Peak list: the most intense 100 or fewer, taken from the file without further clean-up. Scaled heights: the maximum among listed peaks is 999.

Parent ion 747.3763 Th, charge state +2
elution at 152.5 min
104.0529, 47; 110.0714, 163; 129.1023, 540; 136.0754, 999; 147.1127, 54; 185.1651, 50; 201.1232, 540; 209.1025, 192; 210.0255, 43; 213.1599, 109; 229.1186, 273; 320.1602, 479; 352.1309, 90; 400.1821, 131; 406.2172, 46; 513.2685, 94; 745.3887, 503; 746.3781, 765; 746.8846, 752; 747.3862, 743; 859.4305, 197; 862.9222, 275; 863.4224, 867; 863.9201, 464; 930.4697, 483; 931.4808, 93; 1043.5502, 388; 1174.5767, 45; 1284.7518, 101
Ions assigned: 147.1127 y1+ +K | 745.3887 y6+ | 859.4305 y7+ +N | 930.4697 y8+ +A | 1043.5502 y9+ +L | 320.1602 b3+ +VGY | 513.2685 y9-H2O++ | 129.1023 a2+ | 352.1309 int(GYM) | 104.0529 imm M | 136.0754 imm Y | 931.4808 y8+ isotope
Candidates:
* VGYMLANPELMQK [99%]
Modified residues: none
Elemental formula: C66H108N16O19S2
Monoisotopic mass: 1492.7418 Da
Mass error: -2.5 ppm
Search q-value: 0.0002
Protein: Transcriptional regulator, GntR family (PP_2542, Q88JV5)
Neutral mass: 1492.738 Da
Residues whose order the peaks leave open: V1-Y3, P8-Q12

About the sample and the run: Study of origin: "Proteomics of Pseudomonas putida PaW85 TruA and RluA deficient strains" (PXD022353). Organism(s): Pseudomonas putida KT2440. Cells grown in M9 glucose + casamino acids to mid-log (OD580 ~1.0); whole-cell proteome trypsin digested; label-free LC-MS/MS on Agilent 1200 nanoLC with LTQ Orbitrap XL; MaxQuant/Perseus quantification. Sample conditions: strain: PaW85 (KT2440 isogenic); material: whole cells; genotype: truA deletion; medium: M9 glucose + casamino acids; time: mid-log phase. Protease: trypsin. The instrument used was LTQ Orbitrap XL.